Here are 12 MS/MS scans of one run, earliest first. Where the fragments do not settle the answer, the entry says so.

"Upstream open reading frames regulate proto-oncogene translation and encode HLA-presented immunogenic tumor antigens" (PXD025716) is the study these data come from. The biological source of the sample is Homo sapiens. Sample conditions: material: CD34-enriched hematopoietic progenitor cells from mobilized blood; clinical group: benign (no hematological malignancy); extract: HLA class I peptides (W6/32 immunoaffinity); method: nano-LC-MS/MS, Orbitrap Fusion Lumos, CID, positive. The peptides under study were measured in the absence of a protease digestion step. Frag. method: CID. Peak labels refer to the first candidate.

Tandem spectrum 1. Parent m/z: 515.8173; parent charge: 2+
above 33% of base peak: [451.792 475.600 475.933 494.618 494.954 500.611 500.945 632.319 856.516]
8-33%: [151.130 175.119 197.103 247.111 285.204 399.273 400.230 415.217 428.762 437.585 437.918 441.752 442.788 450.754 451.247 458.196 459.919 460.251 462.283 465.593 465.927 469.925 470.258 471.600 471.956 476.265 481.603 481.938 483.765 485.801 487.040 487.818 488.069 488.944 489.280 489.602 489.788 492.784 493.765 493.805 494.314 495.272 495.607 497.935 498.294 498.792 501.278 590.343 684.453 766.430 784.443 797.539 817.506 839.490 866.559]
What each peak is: 175.119 (y1 +R), 590.343 (y4 +TWK), 817.506 (y6 +VK), 856.516 (b7), 428.762 (b7(2+)), 197.103 (b2-NH3), 839.490 (b7-NH3), 285.204 (a3)
Candidate sequences:
1) GRVKTWKR (0.70)

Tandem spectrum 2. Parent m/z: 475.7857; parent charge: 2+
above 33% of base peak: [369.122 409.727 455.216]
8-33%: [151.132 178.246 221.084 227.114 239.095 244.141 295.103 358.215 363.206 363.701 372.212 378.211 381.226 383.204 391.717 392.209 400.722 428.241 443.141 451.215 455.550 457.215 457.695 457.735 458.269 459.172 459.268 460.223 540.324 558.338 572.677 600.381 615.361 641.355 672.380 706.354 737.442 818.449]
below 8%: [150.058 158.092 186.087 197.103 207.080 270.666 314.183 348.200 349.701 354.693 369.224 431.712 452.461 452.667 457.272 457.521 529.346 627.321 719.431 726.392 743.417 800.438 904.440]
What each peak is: 529.346 (y5), 600.381 (y6 +A), 737.442 (y7 +H), 369.224 (y7(2+)), 719.431 (b7), 158.092 (y1-NH3), 314.183 (y3-NH3), 197.103 (b2-NH3)
Candidate sequences:
1) GRHAVVVGR (0.90)
PTMs: none
Share of listed intensity explained: 7%
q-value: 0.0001

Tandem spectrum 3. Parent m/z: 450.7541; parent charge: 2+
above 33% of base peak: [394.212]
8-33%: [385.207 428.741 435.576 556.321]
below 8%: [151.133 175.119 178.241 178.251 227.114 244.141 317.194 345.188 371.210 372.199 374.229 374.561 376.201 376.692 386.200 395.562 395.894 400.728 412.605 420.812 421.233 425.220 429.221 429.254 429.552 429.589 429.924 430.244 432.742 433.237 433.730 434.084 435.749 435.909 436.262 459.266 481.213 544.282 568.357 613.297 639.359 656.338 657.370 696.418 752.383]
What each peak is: 459.266 (y4), 556.321 (y5 +P), 657.370 (y6 +T), 244.141 (b2 +SR), 345.188 (b3 +T), 385.207 (b7(2+)), 639.359 (y6-H2O), 227.114 (b2-NH3), 752.383 (b7-NH3), 376.201 (b7-H2O(2+)), 376.692 (b7-NH3(2+)), 317.194 (a3)
Candidate sequences:
1) SRTPGNRI (0.99)
PTMs: none
Share of listed intensity explained: 22%
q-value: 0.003

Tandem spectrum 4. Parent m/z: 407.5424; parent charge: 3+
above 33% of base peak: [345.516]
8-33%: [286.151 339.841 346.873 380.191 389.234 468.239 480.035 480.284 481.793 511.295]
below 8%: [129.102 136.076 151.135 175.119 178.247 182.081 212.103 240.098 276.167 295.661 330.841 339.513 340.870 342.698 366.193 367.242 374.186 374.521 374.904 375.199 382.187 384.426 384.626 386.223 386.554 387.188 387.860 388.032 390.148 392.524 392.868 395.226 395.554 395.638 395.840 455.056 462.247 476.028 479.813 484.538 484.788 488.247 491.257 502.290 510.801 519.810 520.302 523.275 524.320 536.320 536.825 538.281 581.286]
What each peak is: 462.247 (y3 +TRW), 468.239 (y7(2+)), 286.151 (b2 +RE), 380.191 (b6(2+))
Candidate sequences:
1) RESRTETRW (0.90)
PTMs: none
Share of listed intensity explained: 10%
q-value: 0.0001

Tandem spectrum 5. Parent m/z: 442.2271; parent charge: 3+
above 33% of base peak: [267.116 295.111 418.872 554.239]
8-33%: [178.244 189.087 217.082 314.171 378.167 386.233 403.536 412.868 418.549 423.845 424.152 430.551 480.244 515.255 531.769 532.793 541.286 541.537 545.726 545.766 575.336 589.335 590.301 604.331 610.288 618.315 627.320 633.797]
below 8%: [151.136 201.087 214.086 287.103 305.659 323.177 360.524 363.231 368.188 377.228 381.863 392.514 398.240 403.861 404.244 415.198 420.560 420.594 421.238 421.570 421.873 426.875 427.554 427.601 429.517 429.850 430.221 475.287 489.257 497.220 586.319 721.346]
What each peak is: 475.287 (y4), 604.331 (y5 +E), 368.188 (y6(2+) +M), 489.257 (b4), 590.301 (b5 +T), 721.346 (b6 +M), 618.315 (b10(2+)), 586.319 (y5-H2O)
Candidate sequences:
1) GRFQTMEEKKA (0.90)
PTMs: none
Share of listed intensity explained: 9%
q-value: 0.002

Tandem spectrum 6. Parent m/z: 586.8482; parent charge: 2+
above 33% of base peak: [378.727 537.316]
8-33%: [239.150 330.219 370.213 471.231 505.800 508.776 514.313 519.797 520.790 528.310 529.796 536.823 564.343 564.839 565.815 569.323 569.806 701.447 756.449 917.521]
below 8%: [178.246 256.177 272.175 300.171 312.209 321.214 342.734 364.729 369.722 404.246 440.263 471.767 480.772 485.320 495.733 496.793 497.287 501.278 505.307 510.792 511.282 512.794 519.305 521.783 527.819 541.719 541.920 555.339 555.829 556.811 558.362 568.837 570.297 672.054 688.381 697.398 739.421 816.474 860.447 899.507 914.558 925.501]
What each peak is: 688.381 (y5), 816.474 (y6 +K), 917.521 (y7 +T), 537.316 (y8(2+) +R), 256.177 (b2 +VR), 485.320 (b4 +TK), 321.214 (b5(2+) +R), 756.449 (b6 +D), 378.727 (b6(2+)), 471.767 (b7(2+) +W), 528.310 (b8(2+) +L), 899.507 (y7-H2O), 239.150 (b2-NH3), 312.209 (b5-H2O(2+)), 739.421 (b6-NH3), 369.722 (b6-H2O(2+)), 370.213 (b6-NH3(2+)), 925.501 (b7-NH3), 519.305 (b8-H2O(2+)), 519.797 (b8-NH3(2+)), 272.175 (int WL-CO), 300.171 (int WL), 501.278 (int TKRD)
Candidate sequences:
1) VRTKRDWLV (0.99)
PTMs: none
Share of listed intensity explained: 52%
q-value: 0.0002

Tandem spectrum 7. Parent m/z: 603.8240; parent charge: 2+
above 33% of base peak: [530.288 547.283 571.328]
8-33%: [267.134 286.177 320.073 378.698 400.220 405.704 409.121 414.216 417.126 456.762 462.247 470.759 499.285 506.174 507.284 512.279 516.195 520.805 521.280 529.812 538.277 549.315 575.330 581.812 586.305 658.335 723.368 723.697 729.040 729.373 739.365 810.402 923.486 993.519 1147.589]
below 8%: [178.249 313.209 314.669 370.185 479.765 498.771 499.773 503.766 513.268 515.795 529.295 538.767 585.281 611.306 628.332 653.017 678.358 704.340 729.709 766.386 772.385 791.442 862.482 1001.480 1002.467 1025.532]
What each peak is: 549.315 (y4), 678.358 (y5 +E), 791.442 (y6 +L), 862.482 (y7 +A), 993.519 (y8 +M), 529.295 (b5), 658.335 (b6 +E), 538.277 (b9(2+) +FNR)
Candidate sequences:
1) GRMALEFNRL (0.90)
PTMs: none
Share of listed intensity explained: 9%
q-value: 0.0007

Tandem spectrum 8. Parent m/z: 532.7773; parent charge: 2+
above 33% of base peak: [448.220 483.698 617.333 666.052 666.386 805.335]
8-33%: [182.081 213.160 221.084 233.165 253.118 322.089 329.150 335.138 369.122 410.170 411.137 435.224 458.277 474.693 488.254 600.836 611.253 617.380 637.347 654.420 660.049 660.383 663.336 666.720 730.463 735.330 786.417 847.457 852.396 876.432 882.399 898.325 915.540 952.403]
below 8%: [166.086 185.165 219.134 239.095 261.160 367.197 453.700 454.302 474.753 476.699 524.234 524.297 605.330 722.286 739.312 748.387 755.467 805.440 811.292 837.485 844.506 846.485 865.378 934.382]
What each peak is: 617.333 (y5), 448.220 (b4), 786.417 (b7 +PQL)
Candidate sequences:
1) VYGQPQLM(ox)L (0.80)
Apparently also in the isolation window: SRFLIINAM, charge 2, m/z 532.80; its peaks: 335.138 (y3), 617.380 (b5), 730.463 (b6), 844.506 (b7), 915.540 (b8)

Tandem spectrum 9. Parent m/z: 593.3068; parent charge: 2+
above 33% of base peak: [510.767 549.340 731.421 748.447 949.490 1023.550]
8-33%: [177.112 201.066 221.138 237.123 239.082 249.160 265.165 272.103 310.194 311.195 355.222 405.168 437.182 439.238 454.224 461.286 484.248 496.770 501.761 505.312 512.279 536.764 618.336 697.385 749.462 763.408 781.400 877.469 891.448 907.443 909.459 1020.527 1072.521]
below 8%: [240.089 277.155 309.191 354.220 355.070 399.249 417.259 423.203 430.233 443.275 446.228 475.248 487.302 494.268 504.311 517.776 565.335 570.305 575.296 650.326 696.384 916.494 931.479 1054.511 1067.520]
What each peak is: 781.400 (y6), 909.459 (y7 +Q), 1072.521 (y8 +Y), 536.764 (y8(2+)), 277.155 (b2 +LY), 891.448 (b7), 446.228 (b7(2+)), 1054.511 (b8 +Y), 650.326 (y5-NH3), 249.160 (a2)
Candidate sequences:
1) LYQNCIRYI (0.90)
PTMs: none
Share of listed intensity explained: 11%
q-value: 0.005

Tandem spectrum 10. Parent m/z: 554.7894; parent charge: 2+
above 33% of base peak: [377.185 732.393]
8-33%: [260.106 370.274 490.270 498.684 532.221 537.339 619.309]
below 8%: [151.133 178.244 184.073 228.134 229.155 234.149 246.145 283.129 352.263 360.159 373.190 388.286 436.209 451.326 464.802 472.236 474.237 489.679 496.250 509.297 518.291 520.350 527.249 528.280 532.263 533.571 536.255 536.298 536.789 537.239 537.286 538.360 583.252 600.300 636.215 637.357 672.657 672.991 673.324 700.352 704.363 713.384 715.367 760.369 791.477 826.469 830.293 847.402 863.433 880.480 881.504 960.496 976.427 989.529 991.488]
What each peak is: 246.145 (y2 +QV), 377.185 (y3 +M), 490.270 (y4 +I), 704.363 (y6 +DV), 619.309 (b5), 732.393 (b6 +I), 863.433 (b7 +M), 991.488 (b8 +Q), 228.134 (y2-H2O), 360.159 (y3-NH3), 715.367 (b6-NH3), 260.106 (int MQ), 373.190 (int IMQ)
Candidate sequences:
1) YLQDVIMQV (0.99)
PTMs: none
Share of listed intensity explained: 59%
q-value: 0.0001

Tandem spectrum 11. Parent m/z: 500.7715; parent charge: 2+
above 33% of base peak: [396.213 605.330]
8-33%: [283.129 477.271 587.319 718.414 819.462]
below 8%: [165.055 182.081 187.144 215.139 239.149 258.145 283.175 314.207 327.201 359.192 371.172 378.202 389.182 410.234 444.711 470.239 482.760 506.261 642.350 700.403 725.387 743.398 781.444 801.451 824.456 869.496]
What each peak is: 182.081 (y1 +Y), 283.129 (y2 +T), 396.213 (y3 +L), 642.350 (y5 +FV), 743.398 (y6 +T), 258.145 (b3 +SAV), 359.192 (b4 +T), 506.261 (b5 +F), 605.330 (b6 +V), 718.414 (b7 +L), 819.462 (b8 +T), 378.202 (y3-H2O), 477.271 (y4-H2O), 725.387 (y6-H2O), 824.456 (y7-H2O), 587.319 (b6-H2O), 700.403 (b7-H2O), 801.451 (b8-H2O), 187.144 (int LT-CO), 215.139 (int LT), 314.207 (int VLT)
Candidate sequences:
1) SAVTFVLTY (0.99)
PTMs: none
Share of listed intensity explained: 92%
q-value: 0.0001

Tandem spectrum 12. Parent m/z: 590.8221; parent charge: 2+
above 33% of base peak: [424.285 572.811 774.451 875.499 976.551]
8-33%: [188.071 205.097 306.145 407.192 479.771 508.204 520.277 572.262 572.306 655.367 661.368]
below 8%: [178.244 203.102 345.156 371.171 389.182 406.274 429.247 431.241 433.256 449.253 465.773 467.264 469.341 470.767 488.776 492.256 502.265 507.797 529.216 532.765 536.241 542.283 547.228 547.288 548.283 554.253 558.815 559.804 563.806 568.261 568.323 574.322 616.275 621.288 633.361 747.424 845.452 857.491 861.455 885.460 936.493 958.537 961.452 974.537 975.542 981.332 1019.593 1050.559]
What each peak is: 205.097 (y1 +W), 306.145 (y2 +T), 407.192 (y3 +T), 520.277 (y4 +L), 633.361 (y5 +L), 433.256 (b3 +RYL), 548.283 (b4 +D), 661.368 (b5 +L), 774.451 (b6 +L), 875.499 (b7 +T), 976.551 (b8 +T), 488.776 (b8(2+)), 389.182 (y3-H2O), 502.265 (y4-H2O), 857.491 (b7-H2O), 429.247 (b7-H2O(2+)), 958.537 (b8-H2O), 479.771 (b8-H2O(2+)), 203.102 (int TT)
Candidate sequences:
1) RYLDLLTTW (0.99)
PTMs: none
Share of listed intensity explained: 48%
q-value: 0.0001